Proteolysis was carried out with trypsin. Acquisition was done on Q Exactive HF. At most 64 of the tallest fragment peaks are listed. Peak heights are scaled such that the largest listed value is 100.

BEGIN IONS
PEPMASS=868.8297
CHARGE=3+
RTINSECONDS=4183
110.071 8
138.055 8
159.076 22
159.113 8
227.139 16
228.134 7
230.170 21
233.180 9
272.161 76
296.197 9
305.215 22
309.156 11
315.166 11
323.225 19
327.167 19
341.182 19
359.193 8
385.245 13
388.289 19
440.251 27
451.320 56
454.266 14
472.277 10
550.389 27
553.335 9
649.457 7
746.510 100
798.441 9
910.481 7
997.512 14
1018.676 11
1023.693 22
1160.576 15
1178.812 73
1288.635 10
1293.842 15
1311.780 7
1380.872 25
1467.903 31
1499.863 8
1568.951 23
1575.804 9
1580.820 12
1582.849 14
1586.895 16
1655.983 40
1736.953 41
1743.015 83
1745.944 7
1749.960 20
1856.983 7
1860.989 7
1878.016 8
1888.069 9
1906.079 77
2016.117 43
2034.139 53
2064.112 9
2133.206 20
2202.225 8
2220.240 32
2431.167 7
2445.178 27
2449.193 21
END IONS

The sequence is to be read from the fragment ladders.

With a charge of 3+, the precursor at m/z 868.8297 amounts to 2603.467 Da as a neutral molecule.

Stepping through the y ions from the C-terminus, beginning from water plus a proton (19.018):
y1 451.320: +432.302 = K(+304.21)
y2 550.389: +99.069 = V
y3 649.457: +99.068 = V
y4 746.510: +97.053 = P
y5 1178.812: +432.302 = K(+304.21)
y6 1293.842: +115.030 = D
y7 1380.872: +87.030 = S
y8 1467.903: +87.031 = S
y9 1568.951: +101.048 = T
y10 1655.983: +87.032 = S
y11 1743.015: +87.032 = S
y12 1906.079: +163.064 = Y
y13 2034.139: +128.060 = Q
y14 2133.206: +99.067 = V
y15 2220.240: +87.034 = S
Step from the last y ion to MH+: 384.23 = an open gap

Here is the b series, read from the N-terminus and starting from a proton (1.007):
b2 159.076: +158.069 = tentatively A + S, or G + T, order unknown
b3 272.161: +113.085 = L/I
b4 385.245: +113.084 = L/I
b5 472.277: +87.032 = S

What the steps support is [158.069 Da]LLSVQYSSTSSDK(+304.21)PVVK(+304.21); they leave the rest open. L = Leu or Ile.

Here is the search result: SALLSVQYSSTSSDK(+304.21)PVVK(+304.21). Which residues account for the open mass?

SA accounts for the 158.069 gap (calc. 158.069).
Its calculated mass is 2603.467 Da, and the precursor gives 2603.467.

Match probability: 0.99
Fragment annotation: 451.320 is y1 | 550.389 is y2 | 649.457 is y3 | 746.510 is y4 | 1178.812 is y5 | 1293.842 is y6 | 1380.872 is y7 | 1467.903 is y8 | 1568.951 is y9 | 1655.983 is y10 | 1743.015 is y11 | 1906.079 is y12 | 2034.139 is y13 | 2133.206 is y14 | 2220.240 is y15 | 159.076 is b2 | 272.161 is b3 | 385.245 is b4 | 472.277 is b5 | 1888.069 is y12-H2O | 2016.117 is y13-H2O | 2202.225 is y15-H2O | 454.266 is b5-H2O | 553.335 is b6-H2O | 228.134 is int VQ | 296.197 is int PVV | 315.166 is int SVQ | 305.215 is cleaved tag